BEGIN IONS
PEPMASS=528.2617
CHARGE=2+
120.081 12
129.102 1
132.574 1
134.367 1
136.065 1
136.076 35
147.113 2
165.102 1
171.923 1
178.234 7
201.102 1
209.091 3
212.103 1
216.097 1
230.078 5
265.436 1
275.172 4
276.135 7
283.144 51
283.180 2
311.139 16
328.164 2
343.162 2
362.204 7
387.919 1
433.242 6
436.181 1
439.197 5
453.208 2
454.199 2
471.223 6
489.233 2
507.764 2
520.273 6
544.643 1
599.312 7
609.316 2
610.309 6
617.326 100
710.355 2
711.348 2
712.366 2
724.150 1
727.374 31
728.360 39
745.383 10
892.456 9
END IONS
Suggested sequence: YFQPSASQK [99%]
Mods: none | Molecular formula: C48H70N12O15 | Error: +0.5 ppm | Cleavages seen: 8 of 8 | Measured neutral mass: 1054.509 Da
Annotated peaks:
Imm-F 120.081
y1-H2O 129.102
Imm-Y 136.076
y1 147.113
internal SQ 216.097
y2 275.172
internal FQ 276.135
a2 283.144
b2 311.139
internal PSAS 343.162
y3 362.204
y4 433.242
b3 439.197
internal PSASQ 471.223
y5 520.273
y6-H2O 599.312
y6 617.326
y7-H2O 727.374
y7-NH3 728.360
y7 745.383
y8 892.456

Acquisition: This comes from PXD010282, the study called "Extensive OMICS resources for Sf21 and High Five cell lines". Species listed for the study: Spodoptera frugiperda and Trichoplusia ni. Conditions of this sample: strain: High Five; material: cells; extract: tryptic peptides, high pH reversed-phase prefractionated; method: MaxQuant Andromeda peak list, HCD FTMS. Digestion was done with trypsin. The peak lists were processed by MaxQuant, which moves fragments of known charge to their 1+ m/z.